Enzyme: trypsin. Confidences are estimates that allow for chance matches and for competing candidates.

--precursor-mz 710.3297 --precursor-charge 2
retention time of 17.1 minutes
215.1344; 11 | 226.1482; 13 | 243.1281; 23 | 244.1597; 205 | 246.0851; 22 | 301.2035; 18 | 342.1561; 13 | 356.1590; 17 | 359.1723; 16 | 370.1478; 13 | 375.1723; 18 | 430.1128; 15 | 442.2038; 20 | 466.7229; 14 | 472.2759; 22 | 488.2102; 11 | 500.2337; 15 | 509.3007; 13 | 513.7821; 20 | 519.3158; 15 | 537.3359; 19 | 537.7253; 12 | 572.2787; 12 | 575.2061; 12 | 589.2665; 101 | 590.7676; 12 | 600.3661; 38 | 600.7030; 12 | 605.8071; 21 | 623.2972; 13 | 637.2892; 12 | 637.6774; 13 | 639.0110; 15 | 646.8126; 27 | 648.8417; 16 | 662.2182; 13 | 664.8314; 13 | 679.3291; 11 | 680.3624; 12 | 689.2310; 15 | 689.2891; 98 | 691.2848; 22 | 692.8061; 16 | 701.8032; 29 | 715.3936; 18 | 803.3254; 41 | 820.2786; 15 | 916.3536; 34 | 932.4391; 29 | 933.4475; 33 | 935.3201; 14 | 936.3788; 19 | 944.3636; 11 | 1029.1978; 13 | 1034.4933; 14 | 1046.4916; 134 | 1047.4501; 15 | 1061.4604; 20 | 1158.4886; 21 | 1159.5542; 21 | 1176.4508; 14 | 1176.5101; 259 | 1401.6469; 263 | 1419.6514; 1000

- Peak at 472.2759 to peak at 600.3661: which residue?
  A difference of 128.0902 is observed; it matches lysine (K), residue mass 128.0950.

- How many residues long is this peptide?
  Length: 12 residues.

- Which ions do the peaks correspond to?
  - 215.13: a2
- 243.13: b2
- 244.16: y2
- 356.16: b3-18
- 359.17: LMN internal
- 466.72: y8^2
- 472.28: y4
- 488.21: b4
- 589.27: y10^2
- 600.37: y5
- 637.29: b11^2
- 701.80: prec-17^2
- 715.39: y6
- 820.28: b7
- 932.44: y8
- 933.45: y8 iso1
- 1046.49: y9
- 1061.46: b9
- 1158.49: b10-18
- 1176.51: b10
- 1419.65: prec

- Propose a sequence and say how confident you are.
  ELMNGC[Carbamidomethyl]DKLDPK (very strong, 99%)

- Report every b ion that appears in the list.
  b2, b4, b7, b9, b10 and b11.

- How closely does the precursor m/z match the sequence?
  Using the theoretical m/z of 710.3340, one obtains an error of -6.0 ppm.